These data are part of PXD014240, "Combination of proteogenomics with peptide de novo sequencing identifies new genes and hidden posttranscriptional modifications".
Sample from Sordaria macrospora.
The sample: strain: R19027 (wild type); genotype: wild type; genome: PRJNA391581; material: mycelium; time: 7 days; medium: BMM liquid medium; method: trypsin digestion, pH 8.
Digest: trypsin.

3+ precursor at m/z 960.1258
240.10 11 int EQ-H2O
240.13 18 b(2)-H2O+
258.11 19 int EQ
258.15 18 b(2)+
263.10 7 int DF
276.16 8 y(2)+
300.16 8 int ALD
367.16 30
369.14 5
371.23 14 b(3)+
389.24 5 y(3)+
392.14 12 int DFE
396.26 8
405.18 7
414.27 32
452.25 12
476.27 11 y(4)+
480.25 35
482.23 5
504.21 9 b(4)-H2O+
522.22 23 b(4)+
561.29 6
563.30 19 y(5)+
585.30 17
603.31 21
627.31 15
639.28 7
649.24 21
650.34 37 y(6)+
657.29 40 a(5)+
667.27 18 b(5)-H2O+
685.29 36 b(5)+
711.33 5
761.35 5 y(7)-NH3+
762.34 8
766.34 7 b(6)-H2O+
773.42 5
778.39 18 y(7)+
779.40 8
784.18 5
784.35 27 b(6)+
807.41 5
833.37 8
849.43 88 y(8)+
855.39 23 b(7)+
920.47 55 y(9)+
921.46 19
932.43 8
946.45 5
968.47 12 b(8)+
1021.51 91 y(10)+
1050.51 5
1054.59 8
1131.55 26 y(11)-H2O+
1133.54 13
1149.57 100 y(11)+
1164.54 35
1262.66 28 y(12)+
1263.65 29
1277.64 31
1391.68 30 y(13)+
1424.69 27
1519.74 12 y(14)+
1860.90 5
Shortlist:
#1 EKLC[+47.9847]YVALDFEQEIQTAAQSSSLEK: probable, 90%
Modifications: trioxidation on C4
Explained intensity: 65%
Bonds covered: 20 of 24
Precursor neutral mass: 2877.356 Da
Order not shown by the fragments: E1-K2, D9-E11, E24-K25